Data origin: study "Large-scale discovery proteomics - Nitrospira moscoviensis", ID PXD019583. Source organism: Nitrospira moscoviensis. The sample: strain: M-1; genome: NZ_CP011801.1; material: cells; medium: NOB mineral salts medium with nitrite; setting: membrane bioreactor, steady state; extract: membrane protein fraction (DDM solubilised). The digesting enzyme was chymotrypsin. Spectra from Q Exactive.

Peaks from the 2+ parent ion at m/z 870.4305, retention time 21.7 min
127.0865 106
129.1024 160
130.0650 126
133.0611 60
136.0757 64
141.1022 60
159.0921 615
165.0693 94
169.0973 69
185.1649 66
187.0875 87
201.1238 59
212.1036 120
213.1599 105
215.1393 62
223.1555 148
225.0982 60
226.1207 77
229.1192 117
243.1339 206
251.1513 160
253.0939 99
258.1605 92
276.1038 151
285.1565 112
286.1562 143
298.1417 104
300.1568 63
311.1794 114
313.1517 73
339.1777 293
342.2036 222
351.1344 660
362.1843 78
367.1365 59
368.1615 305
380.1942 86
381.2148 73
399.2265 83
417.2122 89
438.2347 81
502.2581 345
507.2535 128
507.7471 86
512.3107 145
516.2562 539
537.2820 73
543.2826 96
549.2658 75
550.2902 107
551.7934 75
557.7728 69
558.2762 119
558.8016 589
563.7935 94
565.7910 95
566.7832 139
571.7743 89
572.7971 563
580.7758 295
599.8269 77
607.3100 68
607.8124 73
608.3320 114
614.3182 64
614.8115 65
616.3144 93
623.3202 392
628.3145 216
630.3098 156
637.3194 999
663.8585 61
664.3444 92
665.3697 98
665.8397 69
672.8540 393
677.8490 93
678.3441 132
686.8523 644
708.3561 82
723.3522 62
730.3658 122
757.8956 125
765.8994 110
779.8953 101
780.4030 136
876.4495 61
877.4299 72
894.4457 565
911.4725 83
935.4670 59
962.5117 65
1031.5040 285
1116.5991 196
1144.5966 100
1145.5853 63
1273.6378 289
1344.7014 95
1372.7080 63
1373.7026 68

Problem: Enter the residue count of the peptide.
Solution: 14 amino acid residues.

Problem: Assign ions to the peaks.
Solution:
368.1615 y2 +WY
339.1777 b3 +(pyro)-QAR
537.2820 b5 +PT
665.3697 b6 +K
894.4457 b8 +ND
1031.5040 b9 +H
516.2562 b9++
1144.5966 b10 +I
572.7971 b10++
1273.6378 b11 +E
637.3194 b11++
1372.7080 b12 +V
686.8523 b12++
779.8953 b13++ +W
877.4299 b8-NH3
507.2535 b9-H2O++
507.7471 b9-NH3++
563.7935 b10-H2O++
628.3145 b11-H2O++
677.8490 b12-H2O++
678.3441 b12-NH3++
311.1794 a3
1116.5991 a10
1344.7014 a12
201.1238 internal EV-CO
215.1393 internal IE-CO
223.1555 internal HI-CO
225.0982 internal DH-CO
229.1192 internal EV
243.1339 internal IE
251.1513 internal HI
253.0939 internal DH
258.1605 internal VW-CO
286.1562 internal VW
342.2036 internal IEV
362.1843 internal HIE-H2O
367.1365 internal NDH
380.1942 internal HIE
136.0757 imm(Y)
159.0921 imm(W)
780.4030 b13++ 13C
1373.7026 b12 13C

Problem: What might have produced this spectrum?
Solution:
#1 (pyro)-QARPTKNDHIEVWY: 99%